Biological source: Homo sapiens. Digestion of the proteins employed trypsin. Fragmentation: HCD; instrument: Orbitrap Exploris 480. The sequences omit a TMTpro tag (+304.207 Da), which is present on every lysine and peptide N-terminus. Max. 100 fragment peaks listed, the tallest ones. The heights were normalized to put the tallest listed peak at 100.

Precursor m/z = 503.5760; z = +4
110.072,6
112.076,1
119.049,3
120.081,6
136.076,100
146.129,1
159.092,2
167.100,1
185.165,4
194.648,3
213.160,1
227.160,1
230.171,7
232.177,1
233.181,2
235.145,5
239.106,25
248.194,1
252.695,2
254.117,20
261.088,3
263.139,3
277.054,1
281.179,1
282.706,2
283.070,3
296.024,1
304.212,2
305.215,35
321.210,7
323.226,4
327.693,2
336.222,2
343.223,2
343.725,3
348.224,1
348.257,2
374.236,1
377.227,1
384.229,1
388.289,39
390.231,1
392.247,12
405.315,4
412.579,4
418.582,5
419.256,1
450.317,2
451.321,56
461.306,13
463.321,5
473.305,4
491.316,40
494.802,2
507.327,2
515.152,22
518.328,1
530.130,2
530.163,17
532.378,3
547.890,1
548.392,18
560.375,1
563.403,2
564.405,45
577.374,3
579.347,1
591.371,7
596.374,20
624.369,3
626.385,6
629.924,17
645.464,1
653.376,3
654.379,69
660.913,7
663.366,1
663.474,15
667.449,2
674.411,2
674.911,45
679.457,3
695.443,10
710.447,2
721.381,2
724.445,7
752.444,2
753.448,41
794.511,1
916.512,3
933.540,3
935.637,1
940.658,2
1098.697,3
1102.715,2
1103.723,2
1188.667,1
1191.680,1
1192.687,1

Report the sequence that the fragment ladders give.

The precursor is at m/z 503.5760, its charge is 4+, and its neutral mass is 2010.275 Da.

y ions, from the C-terminus, starting at water plus a proton (19.018):
y1 451.321: +432.303 = K(+304.21)
y2 564.405: +113.084 = L/I
y3 663.474: +99.069 = V
Taking the last y ion from MH+ leaves 1347.81 = a stretch that the mass alone does not identify

Starting from a proton (1.007), the b series reads from the N-terminus:
b1 392.247: +391.240 = S with the terminal +304.21
b2 491.316: +99.069 = V
b3 654.379: +163.063 = Y
b4 753.448: +99.069 = V
b5 916.512: +163.064 = Y

Across the two ladders, b 916.512 to the complement of y 663.474: 432.30 = K(+304.21)

We match the spectrum to SVYVYKVLK, calculated mass 2010.270 Da. Caveat: nothing in these steps tells L from I.

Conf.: almost certain, 99%
Fragment annotation:
- y1, 451.321
- y2, 564.405
- y2 2+, 282.706
- y3, 663.474
- y4 2+, 548.392
- y5 2+, 629.924
- y6 2+, 679.457
- b1, 392.247
- b2, 491.316
- b3, 654.379
- b4, 753.448
- b5, 916.512
- b6 2+, 674.911
- b7 2+, 724.445
- y3-H2O, 645.464
- b2-H2O, 473.305
- a2, 463.321
- a3, 626.385
- VL-CO internal, 185.165
- VL internal, 213.160
- VY-CO internal, 235.145
- VY internal, 263.139
- KV internal, 532.378
- YK internal, 596.374
- VYK internal, 695.443
- VYKV internal, 794.511
- Y immonium, 136.076
- tag ion, 305.215